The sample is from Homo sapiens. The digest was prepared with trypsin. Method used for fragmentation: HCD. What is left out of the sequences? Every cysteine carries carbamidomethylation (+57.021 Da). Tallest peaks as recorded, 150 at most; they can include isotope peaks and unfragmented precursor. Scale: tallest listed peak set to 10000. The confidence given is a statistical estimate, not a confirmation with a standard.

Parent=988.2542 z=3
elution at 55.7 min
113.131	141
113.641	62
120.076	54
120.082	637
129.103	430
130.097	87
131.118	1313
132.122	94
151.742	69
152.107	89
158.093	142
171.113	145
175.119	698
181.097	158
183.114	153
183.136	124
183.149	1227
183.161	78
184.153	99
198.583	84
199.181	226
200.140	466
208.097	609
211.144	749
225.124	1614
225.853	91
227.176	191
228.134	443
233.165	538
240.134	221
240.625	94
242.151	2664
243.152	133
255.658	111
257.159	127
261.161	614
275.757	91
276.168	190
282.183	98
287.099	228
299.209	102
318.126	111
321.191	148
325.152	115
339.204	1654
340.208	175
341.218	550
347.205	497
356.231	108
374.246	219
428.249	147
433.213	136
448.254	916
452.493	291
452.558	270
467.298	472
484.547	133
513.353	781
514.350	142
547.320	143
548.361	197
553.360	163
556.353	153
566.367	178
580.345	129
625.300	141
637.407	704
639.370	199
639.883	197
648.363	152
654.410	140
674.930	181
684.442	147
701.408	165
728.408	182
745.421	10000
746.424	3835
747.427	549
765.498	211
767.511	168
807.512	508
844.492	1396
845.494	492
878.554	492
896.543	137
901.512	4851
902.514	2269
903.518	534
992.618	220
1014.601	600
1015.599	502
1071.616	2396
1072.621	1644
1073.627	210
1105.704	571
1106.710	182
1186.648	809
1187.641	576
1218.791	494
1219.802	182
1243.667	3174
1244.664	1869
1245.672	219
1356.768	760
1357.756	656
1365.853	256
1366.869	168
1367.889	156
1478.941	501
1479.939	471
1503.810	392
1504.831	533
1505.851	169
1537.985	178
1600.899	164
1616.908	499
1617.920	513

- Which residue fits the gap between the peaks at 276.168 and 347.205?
  Gap: 71.037 | Match: alanine (A) | Residue mass: 71.037

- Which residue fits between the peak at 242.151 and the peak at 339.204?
  The spacing of 97.053 matches proline (P), whose residue mass is 97.053.

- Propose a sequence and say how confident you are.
  LQPIQKVAKNLILFLGDGLGVPTVTATR (prob. 0.99)

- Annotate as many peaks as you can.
  120.082 = imm. F; 158.093 = y1-NH3+; 171.113 = VA internal; 175.119 = y1+; 183.149 = PI-CO internal; 184.153 = PI-CO internal isotope; 199.181 = LI-CO internal; 200.140 = AK internal; 211.144 = PI internal; 225.124 = b2-NH3+; 227.176 = LI internal; 228.134 = NL internal; 233.165 = LF-CO internal; 242.151 = b2+; 243.152 = b2+ isotope; 261.161 = LF internal; 276.168 = y2+; 299.209 = KVA internal; 321.191 = b3-H2O+; 339.204 = b3+; 340.208 = b3+ isotope; 341.218 = NLI internal; 347.205 = y3+; 356.231 = QKV internal; 374.246 = ILF internal; 433.213 = FLGD internal; 448.254 = y4+; 467.298 = PIQK internal; 547.320 = y5+; 566.367 = PIQKV internal; 580.345 = b5+; 637.407 = PIQKVA internal; 648.363 = y6+; 745.421 = y7+; 746.424 = y7+ isotope; 747.427 = y7+ 2nd isotope; 807.512 = b7+; 844.492 = y8+; 845.494 = y8+ isotope; 878.554 = b8+; 901.512 = y9+; 902.514 = y9+ isotope; 903.518 = y9+ 2nd isotope; 1014.601 = y10+; 1015.599 = y10+ isotope; 1071.616 = y11+; 1072.621 = y11+ isotope; 1073.627 = y11+ 2nd isotope; 1186.648 = y12+; 1187.641 = y12+ isotope; 1243.667 = y13+; 1244.664 = y13+ isotope; 1245.672 = y13+ 2nd isotope; 1503.810 = y15+; 1616.908 = y16+; 1617.920 = y16+ isotope